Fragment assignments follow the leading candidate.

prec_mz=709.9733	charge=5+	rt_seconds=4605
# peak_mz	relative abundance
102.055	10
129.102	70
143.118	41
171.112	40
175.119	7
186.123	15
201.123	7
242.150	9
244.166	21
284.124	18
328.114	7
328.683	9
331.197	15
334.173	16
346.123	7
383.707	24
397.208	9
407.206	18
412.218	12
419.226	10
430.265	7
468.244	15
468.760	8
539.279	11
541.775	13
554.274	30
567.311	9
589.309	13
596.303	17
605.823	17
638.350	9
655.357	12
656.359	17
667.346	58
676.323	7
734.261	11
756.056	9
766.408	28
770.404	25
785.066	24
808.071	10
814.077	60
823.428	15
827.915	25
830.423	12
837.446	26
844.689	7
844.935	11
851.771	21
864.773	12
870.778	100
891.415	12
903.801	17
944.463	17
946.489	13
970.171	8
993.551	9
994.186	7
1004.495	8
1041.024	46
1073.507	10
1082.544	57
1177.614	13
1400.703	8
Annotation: 244.166 y2; 331.197 y3; 430.265 y4; 656.359 y6; 328.683 y6++; 770.404 y7; 1082.544 y10; 541.775 y10++; 605.823 y11++; 655.357 y12++; 827.915 y15++; 1041.024 y19++; 756.056 y21+++; 785.066 y22+++; 814.077 y23+++; 851.771 y24+++; 870.778 y25+++; 903.801 y26+++; 946.489 y28+++; 970.171 y29+++; 171.112 b2; 567.311 b6; 638.350 b7; 766.408 b9; 837.446 b10; 129.102 y1-H2O; 143.118 a2; 186.123 int GK; 201.123 int LS; 284.124 int PAD; 397.208 int PADL; 412.218 int GKPE; 468.244 int PADLA; 539.279 int PADLAA; 102.055 imm(E)
Matches:
  VAPADLAAGAVGLSSGKPETVDTEVKPSQNPEVSPK - 99%
Mods: none | Molecular formula: C153H253N41O55 | Calculated mass: 3544.8261 Da | Matched intensity: 68% | Cleavages seen: 21 of 35 | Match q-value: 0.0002 | Source protein: Clu domain-containing protein (Mp_6g08800, A0AAF6BQ08) | Organism: Marchantia polymorpha
Probably mixed in: ESEENYLFTMR (2+), giving 175.119 y1; 346.123 b3; 407.206 y3; 554.274 y4; 830.423 y6; 944.463 y7; 1073.507 y8

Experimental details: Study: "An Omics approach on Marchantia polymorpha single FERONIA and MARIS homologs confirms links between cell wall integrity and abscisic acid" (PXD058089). The specimen is from Marchantia polymorpha. Recorded for this sample: run type: fraction series; material: thallus with rhizoids; pooled conditions: Tak-1, Tak-2, Mpfer-1, Mpmri-1; extract: strong cation exchange fractionation; fraction: SCX fraction 5. Enzyme: trypsin. Acquisition details: instrument Q Exactive Plus, fragmentation HCD.